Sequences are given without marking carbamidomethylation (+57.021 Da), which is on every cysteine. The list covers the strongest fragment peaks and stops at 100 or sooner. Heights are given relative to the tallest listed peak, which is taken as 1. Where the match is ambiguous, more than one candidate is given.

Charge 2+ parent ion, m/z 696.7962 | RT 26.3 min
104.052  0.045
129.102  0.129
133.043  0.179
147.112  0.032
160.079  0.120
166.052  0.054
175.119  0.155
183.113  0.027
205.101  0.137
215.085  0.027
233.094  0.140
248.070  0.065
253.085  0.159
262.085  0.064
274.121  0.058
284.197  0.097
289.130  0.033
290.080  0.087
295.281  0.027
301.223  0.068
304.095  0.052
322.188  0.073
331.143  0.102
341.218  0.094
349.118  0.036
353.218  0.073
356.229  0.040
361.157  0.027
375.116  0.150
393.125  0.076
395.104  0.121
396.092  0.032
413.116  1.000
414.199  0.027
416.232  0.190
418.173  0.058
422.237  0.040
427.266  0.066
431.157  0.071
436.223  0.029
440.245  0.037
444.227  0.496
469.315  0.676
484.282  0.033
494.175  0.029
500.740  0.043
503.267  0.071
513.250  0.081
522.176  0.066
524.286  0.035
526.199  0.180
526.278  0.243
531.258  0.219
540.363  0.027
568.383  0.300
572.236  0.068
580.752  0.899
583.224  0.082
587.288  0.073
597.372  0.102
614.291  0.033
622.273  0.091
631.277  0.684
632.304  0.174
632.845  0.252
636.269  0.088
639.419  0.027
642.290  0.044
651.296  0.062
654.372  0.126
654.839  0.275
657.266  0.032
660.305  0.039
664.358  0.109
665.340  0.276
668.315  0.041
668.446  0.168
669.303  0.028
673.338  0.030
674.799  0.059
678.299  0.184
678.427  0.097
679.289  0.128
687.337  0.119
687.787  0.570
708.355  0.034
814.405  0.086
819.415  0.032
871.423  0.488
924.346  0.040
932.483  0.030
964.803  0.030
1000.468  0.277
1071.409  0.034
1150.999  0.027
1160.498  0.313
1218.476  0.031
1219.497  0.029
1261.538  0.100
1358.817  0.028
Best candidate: MTCEGCKGFFR
How sure: 99%
Mods: only the fixed ones
Molecular formula: C58H89N17O17S3
Calculated mass: 1391.5784 Da
Precursor error: -0.4 ppm
Share of listed intensity explained: 40%
Bonds covered: 10 of 10
Residues the ladder does not order: none
Fragment annotation:
mz,ion
175.119,y1
322.188,y2
526.278,y4
654.372,y5
814.405,y6
871.423,y7
436.223,y7^2
1000.468,y8
500.740,y8^2
1160.498,y9
580.752,y9^2
1261.538,y10
631.277,y10^2
233.094,b2
393.125,b3
522.176,b4
924.346,b8
1071.409,b9
1218.476,b10
572.236,y9-NH3^2
622.273,y10-H2O^2
215.085,b2-H2O
375.116,b3-H2O
205.101,a2
494.175,a4
687.787,prec-H2O^2
104.052,Imm-M
133.043,Imm-C(cam)

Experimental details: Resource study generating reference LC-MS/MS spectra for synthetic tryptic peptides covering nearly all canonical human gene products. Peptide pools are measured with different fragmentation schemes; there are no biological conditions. Sample details: run type: standard. Fragment ions were generated by HCD. The sample consists of synthetic peptides.